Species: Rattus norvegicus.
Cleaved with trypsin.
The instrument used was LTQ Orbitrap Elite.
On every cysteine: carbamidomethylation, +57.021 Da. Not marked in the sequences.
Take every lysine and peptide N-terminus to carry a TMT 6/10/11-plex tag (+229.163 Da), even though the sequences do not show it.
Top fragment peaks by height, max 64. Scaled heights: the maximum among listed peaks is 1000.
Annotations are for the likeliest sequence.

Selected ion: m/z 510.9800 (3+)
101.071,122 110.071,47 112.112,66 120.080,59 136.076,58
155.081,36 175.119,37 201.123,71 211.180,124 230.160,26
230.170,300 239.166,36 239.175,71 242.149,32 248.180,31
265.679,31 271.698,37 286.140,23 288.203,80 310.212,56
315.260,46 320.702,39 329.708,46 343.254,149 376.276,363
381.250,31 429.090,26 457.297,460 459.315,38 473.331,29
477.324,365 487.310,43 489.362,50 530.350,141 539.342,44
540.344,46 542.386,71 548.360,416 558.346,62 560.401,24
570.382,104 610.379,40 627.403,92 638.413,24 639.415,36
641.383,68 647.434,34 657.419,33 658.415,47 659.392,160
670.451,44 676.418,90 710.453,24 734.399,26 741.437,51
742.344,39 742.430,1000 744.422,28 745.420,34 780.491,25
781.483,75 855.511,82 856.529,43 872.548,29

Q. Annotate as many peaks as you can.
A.
* 101.071 = Q immonium
* 230.160 = y2-H2O 2+
* 230.170 = intact tag
* 239.166 = y2 2+
* 242.149 = internal LQ
* 265.679 = y3-H2O 2+
* 286.140 = internal IGD
* 315.260 = a1
* 329.708 = y4-H2O 2+
* 343.254 = b1
* 376.276 = y1
* 457.297 = b2
* 459.315 = y2-H2O
* 477.324 = y2
* 530.350 = y3-H2O
* 542.386 = a3
* 548.360 = y3
* 570.382 = b3
* 610.379 = b4-NH3
* 627.403 = b4
* 658.415 = y4-H2O
* 659.392 = y4-NH3
* 676.418 = y4
* 742.430 = b5
* 855.511 = b6

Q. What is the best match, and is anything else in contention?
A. LNIGDLQATK
Chance of being right: 99%

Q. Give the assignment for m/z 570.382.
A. m/z 570.382, ion b3, the first 3 residues (LNI), charge 1+.

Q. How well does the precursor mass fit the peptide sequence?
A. The calculated m/z comes out at 510.9800, for an error of -0.1 ppm.

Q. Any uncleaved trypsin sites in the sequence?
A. Missed sites: 0.